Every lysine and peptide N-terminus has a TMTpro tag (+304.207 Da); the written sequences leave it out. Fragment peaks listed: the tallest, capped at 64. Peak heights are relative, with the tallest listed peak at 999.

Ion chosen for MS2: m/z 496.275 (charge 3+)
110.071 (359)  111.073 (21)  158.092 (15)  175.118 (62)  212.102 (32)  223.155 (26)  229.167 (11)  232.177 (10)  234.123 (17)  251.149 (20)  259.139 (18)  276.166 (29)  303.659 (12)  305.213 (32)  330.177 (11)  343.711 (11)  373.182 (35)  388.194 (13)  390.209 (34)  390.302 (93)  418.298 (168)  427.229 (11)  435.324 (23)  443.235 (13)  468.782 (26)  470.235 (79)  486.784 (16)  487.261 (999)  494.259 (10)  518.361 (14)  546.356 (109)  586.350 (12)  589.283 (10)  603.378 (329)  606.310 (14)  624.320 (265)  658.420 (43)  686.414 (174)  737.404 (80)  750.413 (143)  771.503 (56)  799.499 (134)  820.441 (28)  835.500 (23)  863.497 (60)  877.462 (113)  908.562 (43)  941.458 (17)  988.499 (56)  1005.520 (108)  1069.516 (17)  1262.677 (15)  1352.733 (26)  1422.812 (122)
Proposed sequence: IQGM[+15.9949]LHPNTR
How sure: 99%
Mods: oxidation on M4
Explained intensity: 87%
Bonds covered: 9 of 9
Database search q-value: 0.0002
Organism: Mus musculus
Neutral mass: 1485.803 Da
What each peak is: H immonium 110.071, H immonium iso1 111.073, y1-NH3+ 158.092, y1+ 175.118, internal PN 212.102, internal LH-CO 223.155, internal LH 251.149, y2-NH3+ 259.139, y2+ 276.166, y5-H2O++ 303.659, tag ion 305.213, y3-NH3+ 373.182, y3+ 390.209, a1+ 390.302, b1+ 418.298, y4-NH3+ 470.235, y4+ 487.261, a2+ 518.361, b2+ 546.356, b3-NH3+ 586.350, b3+ 603.378, y5-H2O+ 606.310, y5+ 624.320, b4-CH4SO+ 686.414, y6+ 737.404, b4+ 750.413, b5-CH4SO+ 799.499, y7-CH4SO+ 820.441, a5+ 835.500, b5+ 863.497, y8-CH4SO+ 877.462, y8+ 941.458, y9-CH4SO+ 1005.520, y9+ 1069.516

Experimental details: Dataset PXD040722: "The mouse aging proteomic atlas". Source species: Mus musculus. Sample details: strain: C57BL/6J; genotype: wild type; mixed in run: ages 6, 15, 24 and 30 months. Protease: trypsin. Mass spectrometer used: Orbitrap Fusion Lumos.